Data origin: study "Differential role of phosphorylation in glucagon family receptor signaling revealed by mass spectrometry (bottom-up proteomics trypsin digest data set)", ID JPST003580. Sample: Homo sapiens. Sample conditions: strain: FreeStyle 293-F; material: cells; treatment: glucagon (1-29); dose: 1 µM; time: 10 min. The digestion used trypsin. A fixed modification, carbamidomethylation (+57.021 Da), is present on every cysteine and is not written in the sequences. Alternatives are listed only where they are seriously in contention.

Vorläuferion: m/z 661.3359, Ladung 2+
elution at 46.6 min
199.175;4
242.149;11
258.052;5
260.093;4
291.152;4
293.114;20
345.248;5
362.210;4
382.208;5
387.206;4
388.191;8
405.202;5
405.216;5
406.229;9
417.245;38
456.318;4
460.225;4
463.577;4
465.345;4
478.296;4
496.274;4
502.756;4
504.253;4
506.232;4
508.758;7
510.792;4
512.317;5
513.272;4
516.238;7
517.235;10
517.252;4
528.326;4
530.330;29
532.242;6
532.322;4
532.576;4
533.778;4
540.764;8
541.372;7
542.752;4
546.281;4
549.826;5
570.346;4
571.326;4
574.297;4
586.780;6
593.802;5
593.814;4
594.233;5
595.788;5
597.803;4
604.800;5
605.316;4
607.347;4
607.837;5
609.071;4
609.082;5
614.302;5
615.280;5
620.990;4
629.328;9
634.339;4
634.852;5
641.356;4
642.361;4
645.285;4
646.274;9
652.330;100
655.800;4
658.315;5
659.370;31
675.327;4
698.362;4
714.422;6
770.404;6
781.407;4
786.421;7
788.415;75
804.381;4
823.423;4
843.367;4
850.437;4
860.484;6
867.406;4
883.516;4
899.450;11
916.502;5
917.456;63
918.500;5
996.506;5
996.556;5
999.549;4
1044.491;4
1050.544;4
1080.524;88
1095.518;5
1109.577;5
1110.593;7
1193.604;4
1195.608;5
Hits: {"QLYEEEIREL": 0.99}
PTMs: none
Chemical formula: C58H92N14O21
Theoretical neutral mass: 1320.6561 Da
Matched intensity: 60%
Protein: Keratin, type II cytoskeletal 8 (KRT8, P05787)
Location: 226-235
Taxon: Homo sapiens
Precursor neutral mass: 1320.657 Da
Peptide ends: one end was not made by the enzyme
Residues the ladder does not order: R8-E9
Annotation:
417.25 y3 +REL
530.33 y4 +I
659.37 y5 +E
788.42 y6 +E
917.46 y7 +E
1080.52 y8 +Y
540.76 y8(2+)
1193.60 y9 +L
242.15 b2 +QL
405.22 b3 +Y
595.79 b9(2+)
512.32 y4-H2O
641.36 y5-H2O
770.40 y6-H2O
899.45 y7-H2O
387.21 b3-H2O
517.24 b4-NH3
645.29 b5-H2O
646.27 b5-NH3
1044.49 b8-NH3
586.78 b9-H2O(2+)
652.33 prec-H2O(2+)
293.11 int. YE